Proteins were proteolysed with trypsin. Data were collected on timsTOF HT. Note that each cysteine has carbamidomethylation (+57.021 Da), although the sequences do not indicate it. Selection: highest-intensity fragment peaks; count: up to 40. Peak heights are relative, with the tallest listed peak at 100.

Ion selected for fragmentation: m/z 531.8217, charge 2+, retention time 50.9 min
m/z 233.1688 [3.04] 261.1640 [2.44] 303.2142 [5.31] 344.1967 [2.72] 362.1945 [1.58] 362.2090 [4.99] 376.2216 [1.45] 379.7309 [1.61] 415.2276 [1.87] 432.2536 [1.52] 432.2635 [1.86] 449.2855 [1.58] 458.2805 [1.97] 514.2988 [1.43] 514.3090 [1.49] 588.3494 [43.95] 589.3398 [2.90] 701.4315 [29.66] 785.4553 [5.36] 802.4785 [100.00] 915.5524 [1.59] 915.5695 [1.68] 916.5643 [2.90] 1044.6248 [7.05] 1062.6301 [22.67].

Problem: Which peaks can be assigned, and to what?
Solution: a2+ = 233.1688, b2+ = 261.1640, y2+ = 303.2142, b3-H2O+ = 344.1967, b3+ = 362.2090, y3-NH3+ = 415.2276, y3+ = 432.2536, y8-H2O++ = 449.2855, y8++ = 458.2805, b5-H2O+ = 514.2988, y5+ = 588.3494, y6+ = 701.4315, y7-NH3+ = 785.4553, y7+ = 802.4785, y8+ = 915.5695, prec+ = 1062.6301

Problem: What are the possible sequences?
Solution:
1) FITLGVEKR 0.99